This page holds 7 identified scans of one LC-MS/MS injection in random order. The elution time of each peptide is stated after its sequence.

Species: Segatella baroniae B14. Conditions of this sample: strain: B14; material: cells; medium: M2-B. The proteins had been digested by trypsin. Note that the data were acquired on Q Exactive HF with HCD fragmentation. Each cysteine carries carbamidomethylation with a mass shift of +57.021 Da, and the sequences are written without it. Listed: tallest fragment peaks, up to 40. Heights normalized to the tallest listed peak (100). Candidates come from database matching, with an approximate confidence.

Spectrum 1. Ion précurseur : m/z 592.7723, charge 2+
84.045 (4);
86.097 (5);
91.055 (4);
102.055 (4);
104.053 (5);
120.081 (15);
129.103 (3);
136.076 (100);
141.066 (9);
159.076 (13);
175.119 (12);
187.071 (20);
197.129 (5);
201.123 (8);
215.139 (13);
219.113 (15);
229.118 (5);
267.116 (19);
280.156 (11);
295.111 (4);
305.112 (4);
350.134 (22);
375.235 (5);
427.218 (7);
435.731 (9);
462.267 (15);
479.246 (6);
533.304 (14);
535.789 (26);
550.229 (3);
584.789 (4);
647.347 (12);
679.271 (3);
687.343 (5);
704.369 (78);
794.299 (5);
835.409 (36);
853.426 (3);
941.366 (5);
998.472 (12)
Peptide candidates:
1. GEYMGNASSLR: 0.99
Ions assigned: {"E-H2O immonium": 84.045, "L/I immonium": 86.097, "E immonium": 102.055, "M immonium": 104.053, "Y immonium": 136.076, "a(2)": 159.076, "y(1)": 175.119, "b(2)": 187.071, "internal SL": 201.123, "internal YM-CO": 267.116, "internal YM": 295.111, "b(3)": 350.134, "y(3)": 375.235, "y(4)": 462.267, "y(5)": 533.304, "y(6)": 647.347, "y(7)-NH3": 687.343, "y(7)": 704.369, "y(8)": 835.409, "y(9)": 998.472}
RT (min): 40.7

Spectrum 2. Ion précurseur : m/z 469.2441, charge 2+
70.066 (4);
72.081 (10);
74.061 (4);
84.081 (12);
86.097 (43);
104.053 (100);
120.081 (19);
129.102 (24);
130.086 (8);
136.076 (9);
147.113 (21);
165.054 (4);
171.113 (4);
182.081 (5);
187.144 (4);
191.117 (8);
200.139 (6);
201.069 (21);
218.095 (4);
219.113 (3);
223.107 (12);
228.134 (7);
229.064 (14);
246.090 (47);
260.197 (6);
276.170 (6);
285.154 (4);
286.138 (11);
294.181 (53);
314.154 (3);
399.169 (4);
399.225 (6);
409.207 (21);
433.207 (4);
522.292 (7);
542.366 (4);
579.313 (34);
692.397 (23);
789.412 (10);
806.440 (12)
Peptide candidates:
1. MNLGIDFK: 0.99
Ions assigned: {"K-NH3 immonium": 84.081, "L/I immonium": 86.097, "M immonium": 104.053, "F immonium": 120.081, "y(1)-H2O": 129.102, "y(1)-NH3": 130.086, "y(1)": 147.113, "internal LG": 171.113, "internal NL-CO": 200.139, "a(2)": 218.095, "internal NL": 228.134, "b(2)-NH3": 229.064, "b(2)": 246.090, "y(2)-H2O": 276.170, "internal NLG": 285.154, "internal GID": 286.138, "y(2)": 294.181, "b(4)-NH3": 399.169, "internal LGID": 399.225, "y(3)": 409.207, "internal GIDF": 433.207, "y(4)": 522.292, "y(5)": 579.313, "y(6)": 692.397, "y(7)-NH3": 789.412, "y(7)": 806.440}
RT (min): 63.7

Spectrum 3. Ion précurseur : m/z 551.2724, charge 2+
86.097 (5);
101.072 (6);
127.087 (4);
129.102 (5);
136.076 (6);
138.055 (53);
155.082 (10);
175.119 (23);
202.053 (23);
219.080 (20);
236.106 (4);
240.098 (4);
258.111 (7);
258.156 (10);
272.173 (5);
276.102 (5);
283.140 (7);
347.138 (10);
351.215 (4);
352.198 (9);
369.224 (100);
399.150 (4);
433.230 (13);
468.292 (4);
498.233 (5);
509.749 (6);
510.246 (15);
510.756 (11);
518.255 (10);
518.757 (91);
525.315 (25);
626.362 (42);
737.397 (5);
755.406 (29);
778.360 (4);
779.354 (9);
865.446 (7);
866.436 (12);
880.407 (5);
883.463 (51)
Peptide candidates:
1. AM(+15.99)QETGVPPR: 0.99
Ions assigned: {"Q immonium": 101.072, "b(2)-CH4SO": 155.082, "y(1)": 175.119, "b(2)": 219.080, "internal QE-H2O": 240.098, "internal QE": 258.111, "y(2)": 272.173, "internal M(+15.99)Q": 276.102, "b(3)-CH4SO": 283.140, "b(3)": 347.138, "y(3)-H2O": 351.215, "y(3)-NH3": 352.198, "y(3)": 369.224, "y(8)-H2O^2": 433.230, "y(4)": 468.292, "y(5)": 525.315, "y(6)": 626.362, "y(7)-H2O": 737.397, "y(7)": 755.406, "y(8)-H2O": 865.446, "y(8)-NH3": 866.436, "y(8)": 883.463}
RT (min): 27.7

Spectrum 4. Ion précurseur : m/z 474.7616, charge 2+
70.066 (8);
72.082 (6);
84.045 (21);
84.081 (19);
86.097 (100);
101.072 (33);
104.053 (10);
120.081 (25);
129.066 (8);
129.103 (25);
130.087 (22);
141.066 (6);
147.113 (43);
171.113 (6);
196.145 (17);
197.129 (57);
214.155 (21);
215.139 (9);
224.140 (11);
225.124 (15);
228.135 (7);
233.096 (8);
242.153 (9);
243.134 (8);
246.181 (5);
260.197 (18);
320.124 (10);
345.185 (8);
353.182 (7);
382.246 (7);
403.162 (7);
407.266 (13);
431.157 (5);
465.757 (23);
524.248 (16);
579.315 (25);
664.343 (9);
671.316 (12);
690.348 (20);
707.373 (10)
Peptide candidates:
1. QLQGDFLK: 0.99
Ions assigned: {"Q-NH3 immonium": 84.045, "K-NH3 immonium": 84.081, "L/I immonium": 86.097, "a(1)": 101.072, "F immonium": 120.081, "y(1)-H2O": 129.103, "y(1)-NH3": 130.087, "y(1)": 147.113, "a(2)": 214.155, "b(2)-H2O": 224.140, "b(2)-NH3": 225.124, "b(2)": 242.153, "y(2)": 260.197, "internal GDF": 320.124, "y(6)-H2O^2": 345.185, "b(3)-NH3": 353.182, "y(3)": 407.266, "parent-H2O^2": 465.757, "b(5)-H2O": 524.248, "y(5)": 579.315, "b(6)-H2O": 671.316, "y(6)-NH3": 690.348, "y(6)": 707.373}
RT (min): 51.7

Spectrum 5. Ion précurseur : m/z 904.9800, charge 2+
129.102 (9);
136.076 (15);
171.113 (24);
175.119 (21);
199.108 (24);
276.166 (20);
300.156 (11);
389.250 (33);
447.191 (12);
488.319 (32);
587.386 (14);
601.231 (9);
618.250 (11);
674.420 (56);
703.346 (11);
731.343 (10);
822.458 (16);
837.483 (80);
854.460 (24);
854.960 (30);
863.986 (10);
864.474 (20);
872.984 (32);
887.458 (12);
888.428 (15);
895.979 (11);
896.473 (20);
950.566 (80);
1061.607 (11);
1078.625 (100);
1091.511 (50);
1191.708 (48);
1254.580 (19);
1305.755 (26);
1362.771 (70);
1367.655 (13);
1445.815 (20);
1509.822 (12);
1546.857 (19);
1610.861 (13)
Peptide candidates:
1. TPTM(+15.99)GNLQLYSVVITR: 0.99
Ions assigned: {"Y immonium": 136.076, "a(2)": 171.113, "y(1)": 175.119, "b(2)": 199.108, "y(2)": 276.166, "b(3)": 300.156, "y(3)": 389.250, "b(4)": 447.191, "y(4)": 488.319, "y(5)": 587.386, "b(6)-NH3": 601.231, "b(6)": 618.250, "y(6)": 674.420, "a(7)": 703.346, "b(7)": 731.343, "y(15)-CH4SO^2": 822.458, "y(7)": 837.483, "y(15)^2": 854.460, "y(15)^2 isotope": 854.960, "parent-CH4SO^2": 872.984, "parent-H2O^2": 895.979, "parent-NH3^2": 896.473, "y(8)": 950.566, "y(9)-NH3": 1061.607, "y(9)": 1078.625, "y(10)": 1191.708, "y(11)": 1305.755, "y(12)": 1362.771, "y(13)-CH4SO": 1445.815, "y(13)": 1509.822, "y(14)-CH4SO": 1546.857, "y(14)": 1610.861}
RT (min): 68.6

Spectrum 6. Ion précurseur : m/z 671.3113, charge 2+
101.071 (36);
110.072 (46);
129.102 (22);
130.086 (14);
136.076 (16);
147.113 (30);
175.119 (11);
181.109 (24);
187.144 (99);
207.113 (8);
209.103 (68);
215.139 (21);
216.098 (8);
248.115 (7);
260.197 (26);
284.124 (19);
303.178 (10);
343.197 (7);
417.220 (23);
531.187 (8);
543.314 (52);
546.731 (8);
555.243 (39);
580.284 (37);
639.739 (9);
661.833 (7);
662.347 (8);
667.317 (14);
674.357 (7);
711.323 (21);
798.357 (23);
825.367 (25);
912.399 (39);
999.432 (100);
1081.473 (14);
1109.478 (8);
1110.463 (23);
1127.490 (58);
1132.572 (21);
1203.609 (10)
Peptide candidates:
1. TLQSSNMYNQR: 0.99
Ions assigned: {"Q immonium": 101.071, "Y immonium": 136.076, "y(1)": 175.119, "a(2)": 187.144, "b(2)": 215.139, "internal QS": 216.098, "y(2)": 303.178, "b(3)": 343.197, "y(3)": 417.220, "y(9)-H2O^2": 555.243, "y(4)": 580.284, "y(5)": 711.323, "y(6)": 825.367, "y(7)": 912.399, "y(8)": 999.432, "y(9)-H2O": 1109.478, "y(9)-NH3": 1110.463, "y(9)": 1127.490}
RT (min): 36.1

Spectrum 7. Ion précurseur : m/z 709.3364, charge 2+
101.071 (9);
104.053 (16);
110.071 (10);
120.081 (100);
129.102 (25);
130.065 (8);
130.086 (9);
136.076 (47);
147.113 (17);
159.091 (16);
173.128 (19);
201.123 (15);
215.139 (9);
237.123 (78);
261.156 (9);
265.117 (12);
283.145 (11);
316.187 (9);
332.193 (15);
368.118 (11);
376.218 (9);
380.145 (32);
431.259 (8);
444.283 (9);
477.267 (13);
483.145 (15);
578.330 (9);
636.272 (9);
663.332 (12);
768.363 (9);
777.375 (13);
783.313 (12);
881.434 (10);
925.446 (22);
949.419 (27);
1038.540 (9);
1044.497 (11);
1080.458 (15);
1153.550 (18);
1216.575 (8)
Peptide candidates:
1. TYDLSEMFVANK: 0.99
Ions assigned: {"M immonium": 104.053, "F immonium": 120.081, "y(1)-H2O": 129.102, "y(1)-NH3": 130.086, "Y immonium": 136.076, "y(1)": 147.113, "internal LS-CO": 173.128, "internal LS": 201.123, "a(2)": 237.123, "y(2)": 261.156, "b(2)": 265.117, "y(3)": 332.193, "b(3)": 380.145, "y(4)": 431.259, "y(5)": 578.330, "y(8)": 925.446, "y(9)": 1038.540, "y(10)": 1153.550}
Likely also present: WSAYQM(+15.99)LFMGDNGETSAAK, 3+, precursor 708.31. Ions: y(4) 376.218, y(5) 477.267, y(7) 663.332, y(8) 777.375, b(6) 783.313, y(10) 949.419, y(11) 1080.458
RT (min): 70.1